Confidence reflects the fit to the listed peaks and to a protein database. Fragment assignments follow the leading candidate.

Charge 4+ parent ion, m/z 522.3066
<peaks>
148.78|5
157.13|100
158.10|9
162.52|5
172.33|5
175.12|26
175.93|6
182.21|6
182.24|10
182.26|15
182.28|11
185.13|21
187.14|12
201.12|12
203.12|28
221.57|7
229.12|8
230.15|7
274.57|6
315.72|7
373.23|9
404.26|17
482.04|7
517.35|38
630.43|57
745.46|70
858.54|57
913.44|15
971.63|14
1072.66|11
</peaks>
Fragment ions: 157.13 a2; 175.12 y1; 185.13 b2; 201.12 int. ID-CO; 229.12 int. ID; 230.15 int. TK; 315.72 y5(2+); 373.23 y6(2+); 404.26 y3; 517.35 y4; 630.43 y5; 745.46 y6; 858.54 y7; 971.63 y8; 1072.66 y9
Proposed sequence: AIMVKGVDEATIIDILTKR
P(correct): 0.99
Chemical formula: C92H164N24O28S
Calculated mass: 2085.1868 Da
Protein: Annexin A1 (Anxa1, P10107)
Protein positions: 54-72
Organism: Mus musculus
Measured neutral mass: 2085.197 Da
Order not fixed by the main ion series: A1-I2, M3-A10, T17-K18

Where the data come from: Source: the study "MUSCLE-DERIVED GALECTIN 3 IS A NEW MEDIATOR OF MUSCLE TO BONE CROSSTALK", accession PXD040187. This sample is of Mus musculus origin. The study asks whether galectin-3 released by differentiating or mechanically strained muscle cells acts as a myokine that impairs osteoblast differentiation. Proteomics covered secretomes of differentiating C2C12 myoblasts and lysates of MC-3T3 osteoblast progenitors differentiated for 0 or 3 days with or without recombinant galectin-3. Protein cleavage by trypsin. Instrument = Q Exactive.